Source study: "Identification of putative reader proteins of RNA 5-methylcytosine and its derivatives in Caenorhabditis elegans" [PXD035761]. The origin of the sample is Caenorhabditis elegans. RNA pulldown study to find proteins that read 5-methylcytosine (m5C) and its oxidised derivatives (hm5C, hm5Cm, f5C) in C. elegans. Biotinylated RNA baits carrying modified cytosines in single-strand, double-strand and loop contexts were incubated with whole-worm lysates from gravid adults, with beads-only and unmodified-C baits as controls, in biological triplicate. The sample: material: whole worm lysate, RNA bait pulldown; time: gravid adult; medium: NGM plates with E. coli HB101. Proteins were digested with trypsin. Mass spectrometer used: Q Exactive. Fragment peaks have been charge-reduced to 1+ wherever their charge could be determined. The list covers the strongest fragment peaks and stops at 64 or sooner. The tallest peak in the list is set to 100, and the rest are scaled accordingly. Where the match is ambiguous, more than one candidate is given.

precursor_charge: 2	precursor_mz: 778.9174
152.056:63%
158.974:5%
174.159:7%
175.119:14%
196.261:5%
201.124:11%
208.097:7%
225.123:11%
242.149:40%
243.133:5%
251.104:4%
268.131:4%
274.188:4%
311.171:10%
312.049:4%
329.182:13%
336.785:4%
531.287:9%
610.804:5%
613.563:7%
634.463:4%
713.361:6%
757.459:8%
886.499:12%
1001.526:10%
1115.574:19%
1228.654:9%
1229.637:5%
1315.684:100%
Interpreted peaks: 175.12 y1, 201.12 internal-SL, 225.12 b2-NH3, 242.15 b2, 243.13 internal-Q[Deamidated]L, 274.19 y2, 311.17 b3-H2O, 329.18 b3, 531.29 y4, 757.46 y6, 886.50 y7, 1001.53 y8, 1115.57 y9, 1228.65 y10, 1315.68 y11
ID: IQSLNDQ[Deamidated]LIQEVR - firm, 98%
PTMs: deamidation on Q7 | Theoretical neutral mass: 1555.8206 Da | Matched intensity: 68% | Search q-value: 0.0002 | Protein: AMPK1_CBM domain-containing protein (CELE_F46H5.7, H2L049) | Organism: Caenorhabditis elegans | Precursor neutral mass: 1555.820 Da | Order not fixed by the main ion series: I1-Q2, Q10-E11